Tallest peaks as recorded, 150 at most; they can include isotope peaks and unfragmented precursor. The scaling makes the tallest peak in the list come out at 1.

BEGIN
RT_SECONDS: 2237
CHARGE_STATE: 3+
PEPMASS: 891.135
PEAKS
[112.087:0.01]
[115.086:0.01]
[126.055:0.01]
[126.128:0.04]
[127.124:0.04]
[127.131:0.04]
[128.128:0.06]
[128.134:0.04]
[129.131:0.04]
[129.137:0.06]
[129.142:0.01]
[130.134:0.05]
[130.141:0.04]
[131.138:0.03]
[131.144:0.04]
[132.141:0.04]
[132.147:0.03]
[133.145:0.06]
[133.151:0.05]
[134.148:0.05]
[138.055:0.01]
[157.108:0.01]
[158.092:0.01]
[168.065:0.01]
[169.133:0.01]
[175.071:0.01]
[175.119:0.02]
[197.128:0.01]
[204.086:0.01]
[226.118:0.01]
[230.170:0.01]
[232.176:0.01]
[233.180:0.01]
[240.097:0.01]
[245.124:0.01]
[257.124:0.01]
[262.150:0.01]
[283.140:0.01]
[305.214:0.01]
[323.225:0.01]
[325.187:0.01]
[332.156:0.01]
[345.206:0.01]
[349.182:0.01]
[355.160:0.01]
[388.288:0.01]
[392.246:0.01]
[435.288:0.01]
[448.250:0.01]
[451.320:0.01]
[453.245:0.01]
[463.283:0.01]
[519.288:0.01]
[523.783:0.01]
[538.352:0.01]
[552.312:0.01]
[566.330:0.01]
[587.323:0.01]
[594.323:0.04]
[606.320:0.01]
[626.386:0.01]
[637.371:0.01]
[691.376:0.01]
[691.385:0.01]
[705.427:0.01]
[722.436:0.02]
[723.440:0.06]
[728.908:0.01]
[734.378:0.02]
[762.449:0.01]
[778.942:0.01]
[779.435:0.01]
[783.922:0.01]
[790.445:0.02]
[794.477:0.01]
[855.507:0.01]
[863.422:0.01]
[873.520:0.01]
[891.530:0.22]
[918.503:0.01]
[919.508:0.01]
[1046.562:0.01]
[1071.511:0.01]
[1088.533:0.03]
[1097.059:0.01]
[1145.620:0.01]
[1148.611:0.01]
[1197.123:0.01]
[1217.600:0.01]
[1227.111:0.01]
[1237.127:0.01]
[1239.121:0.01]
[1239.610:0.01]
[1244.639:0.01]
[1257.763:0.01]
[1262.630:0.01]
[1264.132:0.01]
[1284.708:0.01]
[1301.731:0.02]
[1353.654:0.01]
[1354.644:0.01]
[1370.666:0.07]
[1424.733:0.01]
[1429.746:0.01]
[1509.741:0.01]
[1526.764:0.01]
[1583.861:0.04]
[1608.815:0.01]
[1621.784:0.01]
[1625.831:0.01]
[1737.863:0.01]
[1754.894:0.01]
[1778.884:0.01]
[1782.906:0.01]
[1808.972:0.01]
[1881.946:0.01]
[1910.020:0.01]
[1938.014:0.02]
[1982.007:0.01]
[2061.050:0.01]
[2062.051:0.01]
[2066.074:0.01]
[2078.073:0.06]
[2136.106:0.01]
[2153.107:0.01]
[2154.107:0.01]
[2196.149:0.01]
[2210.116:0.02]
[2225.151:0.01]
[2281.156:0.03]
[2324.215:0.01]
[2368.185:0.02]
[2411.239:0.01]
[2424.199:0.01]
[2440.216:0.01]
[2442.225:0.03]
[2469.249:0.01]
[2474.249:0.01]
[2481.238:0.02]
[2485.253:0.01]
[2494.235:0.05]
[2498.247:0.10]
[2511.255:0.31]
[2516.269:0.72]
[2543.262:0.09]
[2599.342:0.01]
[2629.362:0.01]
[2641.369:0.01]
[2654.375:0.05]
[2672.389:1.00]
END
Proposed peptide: (+304.21)-SAMPVQQVRPGQPQEQSAVSSR
Assignment confidence: probable, 90%
Mods: a TMTpro tag on the N-terminus
Chemical formula: C105[13C]7H188N34[15N]2O37S
Calculated mass: 2670.3832 Da
Bond coverage: 18 of 21
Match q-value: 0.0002
Precursor neutral mass: 2670.383 Da
Order not fixed by the main ion series: P10-Q12, P13-Q14
Assignments:
- y1, 175.119
- y2, 262.150
- y3, 349.182
- y4, 448.250
- y5, 519.288
- y6, 606.320
- y7, 734.378
- y8, 863.422
- y10, 1088.533
- y13, 1370.666
- y14, 1526.764
- y15, 1625.831
- y17, 1881.946
- y19, 2078.073
- b1, 392.246
- b2, 463.283
- b3, 594.323
- b4, 691.376
- b5, 790.445
- b6, 918.503
- b7, 1046.562
- b8, 1145.620
- b9, 1301.731
- b12, 1583.861
- b14, 1808.972
- b15, 1938.014
- b16, 2066.074
- b17, 2153.107
- y1-18, 157.108
- y1-17, 158.092
- y2-17, 245.124
- y3-17, 332.156
- y10-17, 1071.511
- y14-17, 1509.741
- y15-17, 1608.815
- y19-17, 2061.050
- b9-17, 1284.708
- b10-17^2, 691.385
- b12-17^2, 783.922
- b20-17^2, 1197.123
- a2, 435.288
- a3, 566.330
- a5, 762.449
- a15, 1910.020
- imm(R-17), 112.087
- whole tag, 305.214
- reporter ion, 126.128
- reporter ion, 127.124
- reporter ion, 127.131
- reporter ion, 128.128
- reporter ion, 128.134
- reporter ion, 129.131
- reporter ion, 129.137
- reporter ion, 129.142
- reporter ion, 130.134
- reporter ion, 130.141
- reporter ion, 131.138
- reporter ion, 131.144
- reporter ion, 132.141
- reporter ion, 132.147
- reporter ion, 133.145
- reporter ion, 133.151
- reporter ion, 134.148
- b6+i, 919.508
- y19-17+i, 2062.051
- b17+i, 2154.107

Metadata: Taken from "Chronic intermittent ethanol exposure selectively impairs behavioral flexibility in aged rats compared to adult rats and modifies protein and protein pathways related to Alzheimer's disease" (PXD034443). The material is from Rattus norvegicus. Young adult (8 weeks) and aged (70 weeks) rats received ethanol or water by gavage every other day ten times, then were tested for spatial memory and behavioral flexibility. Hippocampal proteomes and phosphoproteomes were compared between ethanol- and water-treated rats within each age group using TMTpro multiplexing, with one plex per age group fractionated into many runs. Sample conditions: material: hippocampus; time: young adult (8 weeks old at start); tmt mix: ethanol gavage and water gavage rats; fraction: 23. Digestion enzyme: trypsin. The mass spectrometer used for acquisition was Q Exactive HF.